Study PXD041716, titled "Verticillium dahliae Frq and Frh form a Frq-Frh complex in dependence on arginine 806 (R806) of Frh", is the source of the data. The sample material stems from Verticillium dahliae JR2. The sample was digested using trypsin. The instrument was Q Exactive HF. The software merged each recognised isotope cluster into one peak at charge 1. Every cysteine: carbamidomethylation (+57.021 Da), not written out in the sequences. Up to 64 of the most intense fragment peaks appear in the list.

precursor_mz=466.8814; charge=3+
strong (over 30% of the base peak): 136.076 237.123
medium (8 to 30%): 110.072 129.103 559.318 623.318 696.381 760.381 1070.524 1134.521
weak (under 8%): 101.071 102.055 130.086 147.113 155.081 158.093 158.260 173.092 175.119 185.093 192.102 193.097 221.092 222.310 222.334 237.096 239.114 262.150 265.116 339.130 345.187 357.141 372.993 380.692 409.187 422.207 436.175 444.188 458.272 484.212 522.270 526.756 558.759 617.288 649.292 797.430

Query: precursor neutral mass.
The expression (m/z − 1.00728) × 3 evaluates to 1397.622 Da.

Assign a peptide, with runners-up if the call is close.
{"TYGDTTHTLM[Oxidation]SR": "secure, 99%"}

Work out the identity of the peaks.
{"a2": 237.12, "imm(Y)": 136.08, "y10": 1134.52, "y5": 623.32, "y10-CH4SO": 1070.52, "y5-CH4SO": 559.32, "y6": 760.38, "y6-CH4SO": 696.38, "imm(H)": 110.07, "y1": 175.12, "y10-H2O^2": 558.76, "y4": 522.27, "y6^2": 380.69, "internal-YG-CO": 193.10, "y4-CH4SO": 458.27, "internal-TH": 239.11, "y7-H2O^2": 422.21, "b2": 265.12, "y3": 409.19, "y2": 262.15, "y11^2": 649.29, "y3-CH4SO": 345.19, "y7-CH4SO": 797.43, "internal-YG": 221.09, "y1-NH3": 158.09}

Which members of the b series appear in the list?
b2.

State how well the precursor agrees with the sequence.
Referenced to the computed m/z of 466.8821, the error is -1.5 ppm.